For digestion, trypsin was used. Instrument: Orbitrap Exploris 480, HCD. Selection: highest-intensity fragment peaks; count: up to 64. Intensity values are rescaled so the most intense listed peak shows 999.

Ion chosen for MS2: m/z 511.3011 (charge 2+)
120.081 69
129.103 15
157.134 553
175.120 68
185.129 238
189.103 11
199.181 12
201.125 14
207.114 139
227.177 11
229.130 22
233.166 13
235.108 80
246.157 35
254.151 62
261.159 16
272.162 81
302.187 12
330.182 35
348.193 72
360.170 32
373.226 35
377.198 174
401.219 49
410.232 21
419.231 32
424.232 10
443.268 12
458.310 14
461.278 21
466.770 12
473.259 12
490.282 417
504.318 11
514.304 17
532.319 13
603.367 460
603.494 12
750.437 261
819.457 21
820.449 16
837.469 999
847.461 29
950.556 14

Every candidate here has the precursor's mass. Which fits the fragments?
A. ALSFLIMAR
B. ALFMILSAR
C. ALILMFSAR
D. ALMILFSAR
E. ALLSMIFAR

Choose A, ALSFLIMAR. For the b and y ions, the match counts are 13 for A, 7 for B, 7 for C, 7 for D and 7 for E.

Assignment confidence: firm, 99%
Matched peaks: 120.081 (F immonium), 157.134 (a2), 175.120 (y1), 185.129 (b2), 199.181 (internal LI-CO), 201.125 (internal LS), 207.114 (internal SF-CO), 227.177 (internal LI), 229.130 (y2-NH3), 233.166 (internal FL-CO), 235.108 (internal SF), 246.157 (y2), 254.151 (b3-H2O), 261.159 (internal FL), 272.162 (b3), 302.187 (y5^2), 330.182 (internal LSF-H2O), 348.193 (internal LSF), 360.170 (y3-NH3), 377.198 (y3), 401.219 (b4-H2O), 410.232 (y7-H2O^2), 419.231 (b4), 461.278 (internal LSFL), 466.770 (y8-H2O^2), 473.259 (y4-NH3), 490.282 (y4), 504.318 (a5), 514.304 (b5-H2O), 532.319 (b5), 603.367 (y5), 750.437 (y6), 819.457 (y7-H2O), 820.449 (y7-NH3), 837.469 (y7), 950.556 (y8)